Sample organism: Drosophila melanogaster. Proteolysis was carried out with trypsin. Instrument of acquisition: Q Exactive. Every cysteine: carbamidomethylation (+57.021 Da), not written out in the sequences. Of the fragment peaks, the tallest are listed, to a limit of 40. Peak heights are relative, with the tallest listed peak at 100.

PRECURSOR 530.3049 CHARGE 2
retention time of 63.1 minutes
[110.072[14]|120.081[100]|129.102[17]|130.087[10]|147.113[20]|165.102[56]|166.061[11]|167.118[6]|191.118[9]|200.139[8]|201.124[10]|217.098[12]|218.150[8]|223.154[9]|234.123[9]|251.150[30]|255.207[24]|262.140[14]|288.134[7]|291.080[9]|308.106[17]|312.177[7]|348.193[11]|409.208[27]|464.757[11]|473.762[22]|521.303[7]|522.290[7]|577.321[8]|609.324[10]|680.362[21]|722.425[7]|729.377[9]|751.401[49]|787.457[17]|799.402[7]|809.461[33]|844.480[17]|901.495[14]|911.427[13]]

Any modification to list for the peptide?
No, none.

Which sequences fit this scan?
LHSFLMIAK, confident

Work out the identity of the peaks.
immonium H: 110.072
immonium F: 120.081
y1-H2O: 129.102
y1-NH3: 130.087
y1: 147.113
y2-H2O: 200.139
y2-NH3: 201.124
y2: 218.150
a2: 223.154
b4-H2O^2: 234.123
b2: 251.150
int. SFL: 348.193
y8-H2O^2: 464.757
y8^2: 473.762
precursor-H2O^2: 521.303
y6: 722.425
b6: 729.377
y7: 809.461
Probably co-isolated: FCAASIFDK [z=2] - y2 262.140, b2 308.106, y3 409.208, y4 522.290, y5 609.324, y6 680.362, y7 751.401, y8 911.427